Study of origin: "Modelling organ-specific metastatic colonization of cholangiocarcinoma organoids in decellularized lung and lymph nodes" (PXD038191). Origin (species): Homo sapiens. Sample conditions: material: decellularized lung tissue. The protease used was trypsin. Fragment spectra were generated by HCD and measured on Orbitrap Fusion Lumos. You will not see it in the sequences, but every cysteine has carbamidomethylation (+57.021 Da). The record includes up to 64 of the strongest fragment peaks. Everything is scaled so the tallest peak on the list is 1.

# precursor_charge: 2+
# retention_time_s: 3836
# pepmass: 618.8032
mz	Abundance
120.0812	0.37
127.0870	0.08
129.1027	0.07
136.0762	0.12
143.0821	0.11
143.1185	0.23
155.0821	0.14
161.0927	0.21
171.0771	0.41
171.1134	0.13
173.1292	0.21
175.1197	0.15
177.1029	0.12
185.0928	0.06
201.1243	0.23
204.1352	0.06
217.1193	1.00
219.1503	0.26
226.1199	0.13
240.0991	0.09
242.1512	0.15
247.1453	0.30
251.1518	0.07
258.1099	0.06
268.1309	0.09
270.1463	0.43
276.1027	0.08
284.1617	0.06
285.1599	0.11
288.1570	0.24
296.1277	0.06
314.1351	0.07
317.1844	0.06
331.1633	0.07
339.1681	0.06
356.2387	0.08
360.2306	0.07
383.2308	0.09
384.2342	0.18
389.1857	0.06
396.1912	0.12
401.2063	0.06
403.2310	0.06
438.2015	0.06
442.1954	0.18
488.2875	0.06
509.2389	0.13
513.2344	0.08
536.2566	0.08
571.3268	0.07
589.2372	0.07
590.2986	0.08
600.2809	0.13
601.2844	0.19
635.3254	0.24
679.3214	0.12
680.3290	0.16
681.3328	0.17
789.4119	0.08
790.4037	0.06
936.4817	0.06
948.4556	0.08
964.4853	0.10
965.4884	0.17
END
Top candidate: VFLQM[Oxidation]PSEQAA
Reliability: 0.80
Runners-up: another sequence or form - 0.20
Neutral mass: 1235.592 Da
What each peak is: 120.0812: imm. F, 143.0821: y2-H2O, 161.0927: y2, 219.1503: a2, 247.1453: b2, 360.2306: b3, 488.2875: b4, 571.3268: b5-CH4SO, 635.3254: b5, 948.4556: b8